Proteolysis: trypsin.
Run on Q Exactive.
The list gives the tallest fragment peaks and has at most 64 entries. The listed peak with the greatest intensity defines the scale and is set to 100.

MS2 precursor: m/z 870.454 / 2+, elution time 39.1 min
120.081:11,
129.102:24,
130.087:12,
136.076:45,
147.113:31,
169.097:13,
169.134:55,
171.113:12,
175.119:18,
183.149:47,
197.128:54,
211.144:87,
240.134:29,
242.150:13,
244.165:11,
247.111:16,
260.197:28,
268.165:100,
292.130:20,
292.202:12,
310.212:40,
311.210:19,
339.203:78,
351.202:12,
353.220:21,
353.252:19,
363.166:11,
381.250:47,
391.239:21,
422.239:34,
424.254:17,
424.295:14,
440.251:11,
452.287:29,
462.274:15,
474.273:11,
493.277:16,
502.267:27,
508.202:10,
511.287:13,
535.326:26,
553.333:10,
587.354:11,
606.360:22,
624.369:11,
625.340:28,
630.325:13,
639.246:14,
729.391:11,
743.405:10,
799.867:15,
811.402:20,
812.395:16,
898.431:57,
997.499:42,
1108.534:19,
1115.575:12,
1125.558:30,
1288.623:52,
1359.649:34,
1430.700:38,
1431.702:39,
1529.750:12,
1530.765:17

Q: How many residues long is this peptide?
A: 16 amino acid residues.

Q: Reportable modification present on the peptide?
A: None to report.

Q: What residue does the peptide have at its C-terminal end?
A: Lysine, symbol K.

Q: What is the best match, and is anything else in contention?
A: LPVAAYQVSGEYAMIK
Match confidence: 99%

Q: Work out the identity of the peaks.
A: int PVA at 268.165, b2 at 211.144, int PVAA at 339.203, y8 at 898.431, int PV-CO at 169.134, int PV at 197.128, y11 at 1288.623, a2 at 183.149, b4 at 381.250, imm. Y at 136.076, y9 at 997.499, b3 at 310.212, y13 isotope at 1431.702, y13 at 1430.700, y12 at 1359.649, y1 at 147.113, y10 at 1125.558, b5 at 452.287, y5 at 625.340, y2 at 260.197, int PVAAY at 502.267, y1-H2O at 129.102, y3 at 391.239, int YQ at 292.130, y7 at 811.402, y10-NH3 at 1108.534, a4 at 353.252, y14 isotope at 1530.765, y4 at 462.274, a5 at 424.295, int PVAAYQ at 630.325, int VAA at 242.150, b11 at 1115.575, y1-NH3 at 130.087, y14 at 1529.750, int VA at 171.113, b3-H2O at 292.202, int AYQ at 363.166, b7 at 743.405

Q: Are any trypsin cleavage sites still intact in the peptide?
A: Count: 0.